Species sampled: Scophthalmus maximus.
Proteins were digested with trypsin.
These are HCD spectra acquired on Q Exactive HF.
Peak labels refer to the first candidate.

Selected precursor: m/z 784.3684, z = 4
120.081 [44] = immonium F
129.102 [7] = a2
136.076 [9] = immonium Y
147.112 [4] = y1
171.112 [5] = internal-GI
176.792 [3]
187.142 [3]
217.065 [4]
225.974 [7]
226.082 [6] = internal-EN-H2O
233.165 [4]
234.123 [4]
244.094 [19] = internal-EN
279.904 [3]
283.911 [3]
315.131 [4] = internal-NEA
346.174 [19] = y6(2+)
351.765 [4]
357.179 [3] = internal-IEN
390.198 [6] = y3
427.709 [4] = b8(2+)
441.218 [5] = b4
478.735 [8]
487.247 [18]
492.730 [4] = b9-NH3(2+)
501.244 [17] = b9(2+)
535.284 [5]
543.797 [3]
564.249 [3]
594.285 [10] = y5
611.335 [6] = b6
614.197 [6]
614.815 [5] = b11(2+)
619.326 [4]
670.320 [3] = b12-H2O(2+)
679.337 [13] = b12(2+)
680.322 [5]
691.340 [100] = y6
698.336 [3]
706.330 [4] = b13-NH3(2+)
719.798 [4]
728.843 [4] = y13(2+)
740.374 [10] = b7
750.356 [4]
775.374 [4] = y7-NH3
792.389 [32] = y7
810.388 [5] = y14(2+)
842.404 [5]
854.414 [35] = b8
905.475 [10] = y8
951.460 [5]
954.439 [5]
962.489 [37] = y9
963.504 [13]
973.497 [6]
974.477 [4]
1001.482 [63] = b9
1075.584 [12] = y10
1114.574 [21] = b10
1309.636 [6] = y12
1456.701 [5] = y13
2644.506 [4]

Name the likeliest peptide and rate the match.
GVFHGIENFINEASYM(ox)SM(ox)LGLTPGFQDK
Conf.: 99%
Also possible: nothing close

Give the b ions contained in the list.
b4, b6, b7, b8, b9, b10, b11 and b12.

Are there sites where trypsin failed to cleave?
Missed cleavages: none.

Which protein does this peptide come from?
glutamate dehydrogenase [NAD(P)(+)] (GDH, A0A411D317), residues 259 to 286 (shared; other genes: 2).

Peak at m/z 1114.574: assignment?
m/z 1114.574, ion b10, the first 10 residues (GVFHGIENFI), charge 1+.